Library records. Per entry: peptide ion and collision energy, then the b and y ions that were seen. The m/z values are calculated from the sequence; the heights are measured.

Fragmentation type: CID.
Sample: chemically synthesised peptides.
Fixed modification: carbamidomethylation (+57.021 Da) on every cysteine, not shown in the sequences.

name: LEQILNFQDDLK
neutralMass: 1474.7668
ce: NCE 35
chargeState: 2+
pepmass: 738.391
MZ: [243.1339, 260.1969, 371.1925, 375.2238, 440.2140, 484.2766, 490.2508, 496.7560, 553.2980, 597.3607, 617.3273, 618.3093, 681.8486, 711.4036, 765.3777, 858.4720, 879.4207, 986.5306, 992.5048, 1101.5575, 1105.5887, 1216.5845, 1233.6473, 1329.6685]
intensity: [15, 13, 32, 8, 9, 34, 20, 6, 2, 44, 60, 37, 23, 32, 38, 23, 100, 20, 68, 9, 35, 12, 19, 16]
label: ["b2", "y2", "b3", "y3", "y7^2", "b4", "y4", "y8^2", "y9^2", "b5", "y10^2", "y5", "y11^2", "b6", "y6", "b7", "y7", "b8", "y8", "b9", "y9", "b10", "y10", "b11"]

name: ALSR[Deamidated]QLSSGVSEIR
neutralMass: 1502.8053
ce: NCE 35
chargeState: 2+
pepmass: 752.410
MZ: [272.1605, 288.2030, 374.2034, 417.2456, 422.7298, 429.2456, 451.2405, 474.2614, 504.2776, 538.2908, 544.2908, 557.3042, 603.3461, 608.8120, 616.8333, 660.3675, 665.3541, 670.3882, 716.8914, 747.3995, 757.4203, 834.4316, 844.4523, 901.4738, 947.5156, 1000.5422, 1075.5742, 1087.5742, 1216.6168, 1232.6593, 1319.6914, 1329.7009]
intensity: [4, 29, 1, 30, 1, 5, 3, 2, 79, 4, 1, 9, 13, 8, 14, 93, 3, 30, 26, 23, 1, 100, 12, 5, 51, 31, 47, 17, 16, 2, 3, 13]
label: ["b3", "y2", "y7^2", "y3", "b8^2", "b4", "b9^2", "y9^2", "y4", "y10^2", "b11^2", "b5", "y5", "b12^2", "y11^2", "y6", "b13^2", "b6", "y13^2", "y7", "b7", "y8", "b8", "b9", "y9", "b10", "y10", "b11", "b12", "y11", "y12", "b13"]

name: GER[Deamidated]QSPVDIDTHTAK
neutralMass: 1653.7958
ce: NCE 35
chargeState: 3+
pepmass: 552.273
MZ: [187.0713, 279.1557, 319.1976, 328.6536, 336.6692, 344.1565, 393.2112, 450.7247, 456.2565, 472.2150, 500.2589, 557.3042, 592.3013, 656.2998, 672.3311, 734.8732, 755.3682, 785.4152, 870.3952, 900.4421, 999.5106, 1096.5634]
intensity: [14, 1, 2, 3, 2, 7, 10, 6, 3, 5, 1, 2, 94, 100, 10, 55, 3, 4, 2, 11, 1, 2]
label: ["b2", "y5^2", "y3", "b6^2", "y6^2", "b3", "y7^2", "y8^2", "y4", "b4", "y9^2", "y5", "y11^2", "b6", "y6", "y13^2", "b7", "y7", "b8", "y8", "y9", "y10"]